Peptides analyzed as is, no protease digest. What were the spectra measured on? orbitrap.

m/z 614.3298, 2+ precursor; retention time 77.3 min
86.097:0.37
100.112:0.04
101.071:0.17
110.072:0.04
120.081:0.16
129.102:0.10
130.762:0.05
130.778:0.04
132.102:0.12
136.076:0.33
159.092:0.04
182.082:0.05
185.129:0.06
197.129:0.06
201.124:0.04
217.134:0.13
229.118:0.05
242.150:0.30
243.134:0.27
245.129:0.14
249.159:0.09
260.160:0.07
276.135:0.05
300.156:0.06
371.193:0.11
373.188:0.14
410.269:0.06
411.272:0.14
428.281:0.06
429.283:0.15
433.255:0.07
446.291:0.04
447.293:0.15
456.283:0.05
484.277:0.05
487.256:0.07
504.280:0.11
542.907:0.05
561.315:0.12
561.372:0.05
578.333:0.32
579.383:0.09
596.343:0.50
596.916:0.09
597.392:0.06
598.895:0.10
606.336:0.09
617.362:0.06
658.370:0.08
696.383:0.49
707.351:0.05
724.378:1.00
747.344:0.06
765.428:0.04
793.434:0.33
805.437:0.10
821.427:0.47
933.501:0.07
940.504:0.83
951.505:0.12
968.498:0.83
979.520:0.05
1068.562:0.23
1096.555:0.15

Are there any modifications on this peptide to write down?
No, there is none to report.

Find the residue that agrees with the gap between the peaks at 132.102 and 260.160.
The residue matching the gap of 128.058 is glutamine (Q), residue mass 128.059.

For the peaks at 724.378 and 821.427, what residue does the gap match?
With a residue mass of 97.053, proline (P) matches the gap of 97.049.

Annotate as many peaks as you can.
y(1)	132.102
y(2)	260.160
y(4)	504.280
y(7)	951.505
b(3)	433.255
b(4)	561.315
b(5)	724.378
b(6)	821.427
b(7)	968.498
b(8)	1096.555
y(2)-H2O	242.150
y(2)-NH3	243.134
y(4)-NH3	487.256
b(5)-NH3	707.351
a(2)	249.159
a(5)	696.383
a(6)	793.434
a(7)	940.504
a(8)	1068.562
internal-PF-CO	217.134
internal-PF	245.129
internal-FQ	276.135
internal-PFQ	373.188
imm. L/I	86.097
imm. Q	101.071
imm. F	120.081
imm. Y	136.076

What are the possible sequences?
YLRQYPFQL - confident

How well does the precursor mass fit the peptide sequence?
The deviation from the calculated m/z of 614.3297 is +0.2 ppm.

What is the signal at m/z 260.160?
mz=260.160; ion=y(2); description=the last 2 residues (QL), charge 1+